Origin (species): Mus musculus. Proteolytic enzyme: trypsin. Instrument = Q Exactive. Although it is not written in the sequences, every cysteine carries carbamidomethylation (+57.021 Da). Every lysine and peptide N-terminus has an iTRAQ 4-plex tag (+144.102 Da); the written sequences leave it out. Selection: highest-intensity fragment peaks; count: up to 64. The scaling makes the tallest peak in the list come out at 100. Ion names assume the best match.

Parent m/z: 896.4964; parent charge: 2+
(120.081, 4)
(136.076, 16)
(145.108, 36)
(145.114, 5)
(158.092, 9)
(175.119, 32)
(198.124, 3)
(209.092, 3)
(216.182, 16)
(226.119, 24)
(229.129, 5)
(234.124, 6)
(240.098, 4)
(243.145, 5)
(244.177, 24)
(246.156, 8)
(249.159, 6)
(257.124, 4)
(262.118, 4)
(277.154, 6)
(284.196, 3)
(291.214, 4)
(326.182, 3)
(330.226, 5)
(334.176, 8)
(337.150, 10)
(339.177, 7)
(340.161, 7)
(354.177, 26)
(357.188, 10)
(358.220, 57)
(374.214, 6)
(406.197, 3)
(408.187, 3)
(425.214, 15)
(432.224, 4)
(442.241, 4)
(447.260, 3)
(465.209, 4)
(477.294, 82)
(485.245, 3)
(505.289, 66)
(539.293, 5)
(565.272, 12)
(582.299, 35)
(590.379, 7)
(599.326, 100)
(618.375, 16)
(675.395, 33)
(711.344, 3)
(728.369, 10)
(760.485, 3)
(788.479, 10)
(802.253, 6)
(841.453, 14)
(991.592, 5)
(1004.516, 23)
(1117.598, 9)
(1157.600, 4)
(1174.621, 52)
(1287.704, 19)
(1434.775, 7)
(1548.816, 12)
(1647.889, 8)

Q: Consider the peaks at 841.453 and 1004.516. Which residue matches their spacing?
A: Gap of 163.063 observed, consistent with residue mass 163.063 for tyrosine (Y).

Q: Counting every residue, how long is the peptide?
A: Peptide length = 14 residues.

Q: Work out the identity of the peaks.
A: {"120.081": "imm(F)", "136.076": "imm(Y)", "145.108": "intact tag", "158.092": "y1-NH3+", "175.119": "y1+", "198.124": "internal PQ-CO", "216.182": "a1+", "226.119": "internal PQ", "229.129": "y2-NH3+", "234.124": "internal NF-CO", "244.177": "b1+", "246.156": "y2+", "249.159": "internal LY-CO", "257.124": "internal QQ", "262.118": "internal NF", "277.154": "internal LY", "284.196": "internal LGL", "330.226": "a2+", "334.176": "internal GLY", "354.177": "internal PQQ", "357.188": "y3-NH3+", "358.220": "b2+", "374.214": "y3+", "406.197": "internal YLE", "425.214": "internal PQQA", "432.224": "internal NFLG", "447.260": "internal LGLY", "477.294": "a3+", "485.245": "y4-NH3+", "505.289": "b3+", "582.299": "y5-NH3+", "590.379": "a4+", "599.326": "y5+", "618.375": "b4+", "675.395": "b5+", "711.344": "y6-NH3+", "728.369": "y6+", "760.485": "a6+", "788.479": "b6+", "841.453": "y7+", "1004.516": "y8+", "1117.598": "y9+", "1157.600": "y10-NH3+", "1174.621": "y10+", "1287.704": "y11+", "1434.775": "y12+", "1548.816": "y13+"}

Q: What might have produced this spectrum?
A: VNFLGLYLEPQQAR (confidence 0.99)

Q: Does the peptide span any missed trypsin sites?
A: None were missed.

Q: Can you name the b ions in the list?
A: b1, b2, b3, b4, b5 and b6.